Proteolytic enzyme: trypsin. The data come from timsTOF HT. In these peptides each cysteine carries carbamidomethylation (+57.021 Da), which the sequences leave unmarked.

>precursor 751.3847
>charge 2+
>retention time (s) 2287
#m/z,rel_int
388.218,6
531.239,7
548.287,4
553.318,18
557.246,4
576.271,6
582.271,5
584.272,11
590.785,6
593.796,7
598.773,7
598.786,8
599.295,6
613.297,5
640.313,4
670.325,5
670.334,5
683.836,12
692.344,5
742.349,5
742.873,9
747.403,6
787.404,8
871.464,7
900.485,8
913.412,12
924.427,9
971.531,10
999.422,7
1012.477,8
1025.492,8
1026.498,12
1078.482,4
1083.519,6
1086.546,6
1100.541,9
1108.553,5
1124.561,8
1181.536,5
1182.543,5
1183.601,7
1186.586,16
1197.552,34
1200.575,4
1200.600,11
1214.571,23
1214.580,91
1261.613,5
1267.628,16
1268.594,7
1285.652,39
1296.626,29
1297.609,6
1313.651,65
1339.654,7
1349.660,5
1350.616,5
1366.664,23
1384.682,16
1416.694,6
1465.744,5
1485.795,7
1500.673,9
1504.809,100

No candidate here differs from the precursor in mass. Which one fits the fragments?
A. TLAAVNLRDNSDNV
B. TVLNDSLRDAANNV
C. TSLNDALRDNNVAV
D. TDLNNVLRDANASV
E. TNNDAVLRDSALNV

C; TSLNDALRDNNVAV. The number of matched b and y ions is 1 for A, 1 for B, 11 for C, 2 for D and 1 for E.

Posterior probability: 0.99
Matched peaks:
* 1214.580 = b11
* 1313.651 = b12
* 1285.652 = a12
* 1197.552 = b11-NH3
* 1296.626 = b12-NH3
* 1366.664 = b13-H2O
* 1186.586 = a11
* 1384.682 = b13
* 683.836 = b13-H2O^2
* 1200.600 = y11
* 584.272 = b6-H2O
* 971.531 = y9
* 742.873 = prec-NH3^2
* 1100.541 = b10
* 787.404 = y7
* 598.786 = b11-H2O^2
* 900.485 = y8
* 871.464 = b8
* 531.239 = b5
* 1083.519 = b10-NH3
* 1086.546 = y10
* 613.297 = y6-H2O
* 692.344 = y13-NH3^2